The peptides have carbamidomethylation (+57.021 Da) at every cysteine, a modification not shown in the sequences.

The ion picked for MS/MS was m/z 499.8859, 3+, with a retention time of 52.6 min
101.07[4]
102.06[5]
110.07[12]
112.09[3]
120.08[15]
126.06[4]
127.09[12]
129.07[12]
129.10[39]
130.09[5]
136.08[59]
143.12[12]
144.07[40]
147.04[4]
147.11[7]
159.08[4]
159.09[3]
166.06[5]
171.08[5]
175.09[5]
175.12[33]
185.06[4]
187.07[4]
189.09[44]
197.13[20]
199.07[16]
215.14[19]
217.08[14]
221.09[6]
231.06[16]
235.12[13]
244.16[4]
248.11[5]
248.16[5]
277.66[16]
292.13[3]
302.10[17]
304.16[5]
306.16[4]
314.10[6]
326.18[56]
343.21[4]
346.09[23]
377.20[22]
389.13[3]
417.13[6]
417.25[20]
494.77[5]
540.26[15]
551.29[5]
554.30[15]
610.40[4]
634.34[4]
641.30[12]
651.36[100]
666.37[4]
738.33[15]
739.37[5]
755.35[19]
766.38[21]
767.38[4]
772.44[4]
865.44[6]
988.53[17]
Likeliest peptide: DTDDDAVDPHLER (prob. 0.99)
Modifications: none | Molecular formula: C60H92N18O27 | Calculated mass: 1496.6379 Da | Share of listed intensity explained: 51% | Bonds covered: 8 of 12 | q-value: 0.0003 | Measured neutral mass: 1496.636 Da | Order not shown by the fragments: D1-T2, D3-A6
Peak annotations:
* 175.12 = y_1 +R
* 304.16 = y_2 +E
* 417.25 = y_3 +L
* 554.30 = y_4 +H
* 277.66 = y_4++
* 651.36 = y_5 +P
* 326.18 = y_5++
* 766.38 = y_6 +D
* 865.44 = y_7 +V
* 217.08 = b_2 +DT
* 634.34 = y_5-NH3
* 199.07 = b_2-H2O
* 314.10 = b_3-H2O
* 189.09 = a_2
* 159.08 = internal DA-CO
* 187.07 = internal DA
* 231.06 = internal DD
* 235.12 = internal PH
* 302.10 = internal DDA
* 346.09 = internal DDD
* 417.13 = internal DDDA
* 102.06 = immonium E
* 110.07 = immonium H
* 112.09 = immonium R-NH3

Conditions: Proteins were cut into peptides with trypsin. The peptides were measured on Q Exactive.